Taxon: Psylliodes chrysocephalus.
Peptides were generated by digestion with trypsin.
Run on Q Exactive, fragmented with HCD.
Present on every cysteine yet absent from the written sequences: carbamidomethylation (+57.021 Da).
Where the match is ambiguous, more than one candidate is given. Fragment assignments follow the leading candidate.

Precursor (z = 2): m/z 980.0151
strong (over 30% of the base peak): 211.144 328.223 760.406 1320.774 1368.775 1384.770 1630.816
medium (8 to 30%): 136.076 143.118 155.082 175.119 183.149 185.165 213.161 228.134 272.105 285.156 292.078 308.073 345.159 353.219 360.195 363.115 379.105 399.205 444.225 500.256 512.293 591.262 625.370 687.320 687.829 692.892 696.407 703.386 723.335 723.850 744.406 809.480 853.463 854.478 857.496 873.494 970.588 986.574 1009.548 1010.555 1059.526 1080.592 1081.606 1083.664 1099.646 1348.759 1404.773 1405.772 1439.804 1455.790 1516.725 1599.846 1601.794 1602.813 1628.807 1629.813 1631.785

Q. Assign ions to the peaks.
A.
- 175.119: y1+
- 744.406: y6+
- 857.496: y7+
- 970.588: y8+
- 1083.664: y9+
- 1368.775: y12+
- 1439.804: y13+
- 1599.846: y14+
- 213.161: b2+
- 360.195: b3+
- 591.262: b5+
- 185.165: a2+
- 399.205: int PGML
- 512.293: int PGMLI

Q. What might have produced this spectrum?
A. {"IVM[Oxidation]CAPGMLILPVIMER": "near certain"}

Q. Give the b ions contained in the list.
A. b2, b3 and b5.